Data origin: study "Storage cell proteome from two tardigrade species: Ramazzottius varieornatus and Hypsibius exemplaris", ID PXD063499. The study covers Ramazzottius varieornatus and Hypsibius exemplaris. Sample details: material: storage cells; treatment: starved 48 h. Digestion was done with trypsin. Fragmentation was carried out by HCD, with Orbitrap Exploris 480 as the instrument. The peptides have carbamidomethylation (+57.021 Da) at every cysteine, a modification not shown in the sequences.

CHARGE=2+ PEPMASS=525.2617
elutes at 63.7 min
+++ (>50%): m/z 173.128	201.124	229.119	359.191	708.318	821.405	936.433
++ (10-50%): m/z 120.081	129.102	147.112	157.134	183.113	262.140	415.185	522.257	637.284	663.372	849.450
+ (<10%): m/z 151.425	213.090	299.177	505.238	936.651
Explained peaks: 147.112 (y1 +K), 262.140 (y2 +D), 359.191 (y3 +P), 522.257 (y4 +Y), 637.284 (y5 +D), 708.318 (y6 +A), 821.405 (y7 +L), 936.433 (y8 +D), 229.119 (b2 +LD), 129.102 (y1-H2O), 201.124 (a2), 415.185 (int DLAD)
Proposed peptides: {"LDLADYPDK": 0.99}
Modified residues: none
Chemical formula: C47H72N10O17
Intensity explained: 71%
Bond coverage: 8 of 8
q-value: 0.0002
Protein match: Hypoxia up-regulated protein 1 (RvY_05471-1, A0A1D1UYQ6)
Taxon: Ramazzottius varieornatus
Measured neutral mass: 1048.509 Da
Order not fixed by the main ion series: none